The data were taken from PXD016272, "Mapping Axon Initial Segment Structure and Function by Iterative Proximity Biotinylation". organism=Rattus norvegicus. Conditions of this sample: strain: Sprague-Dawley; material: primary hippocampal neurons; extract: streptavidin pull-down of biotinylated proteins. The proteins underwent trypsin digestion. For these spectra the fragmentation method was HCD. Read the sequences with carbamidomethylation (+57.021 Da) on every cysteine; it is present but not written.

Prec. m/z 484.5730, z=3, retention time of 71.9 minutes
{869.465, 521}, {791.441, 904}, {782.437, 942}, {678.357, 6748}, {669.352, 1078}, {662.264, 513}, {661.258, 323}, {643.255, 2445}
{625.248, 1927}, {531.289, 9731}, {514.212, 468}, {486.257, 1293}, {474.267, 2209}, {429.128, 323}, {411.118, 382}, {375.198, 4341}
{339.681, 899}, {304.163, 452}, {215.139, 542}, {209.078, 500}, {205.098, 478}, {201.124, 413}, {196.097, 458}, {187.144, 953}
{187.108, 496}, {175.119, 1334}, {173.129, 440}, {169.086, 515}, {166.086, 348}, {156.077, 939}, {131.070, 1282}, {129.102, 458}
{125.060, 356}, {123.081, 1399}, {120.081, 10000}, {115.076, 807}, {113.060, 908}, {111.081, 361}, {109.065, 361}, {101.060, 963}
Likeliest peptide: EDDSLTIFGVAER 99%
Modified residues: none
Elemental formula: C62H98N16O24
Calculated mass: 1450.6940 Da
Error: +2.2 ppm
Share of listed intensity explained: 71%
Backbone bonds with an ion: 7 of 12
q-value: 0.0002
Protein match: Neurofascin (Nfasc, P97685)
Protein's organism: Rattus norvegicus
Order taken from the database: E1-T6
Labelled peaks: 120.08 = immonium F | 173.13 = int(SL-CO) | 175.12 = y1 | 187.14 = int(LT-CO) | 201.12 = int(SL) | 205.10 = int(FG) | 215.14 = int(LT) | 304.16 = y2 | 339.68 = y6++ | 375.20 = y3 | 429.13 = b4-H2O | 474.27 = y4 | 531.29 = y5 | 643.26 = b6-H2O | 678.36 = y6 | 791.44 = y7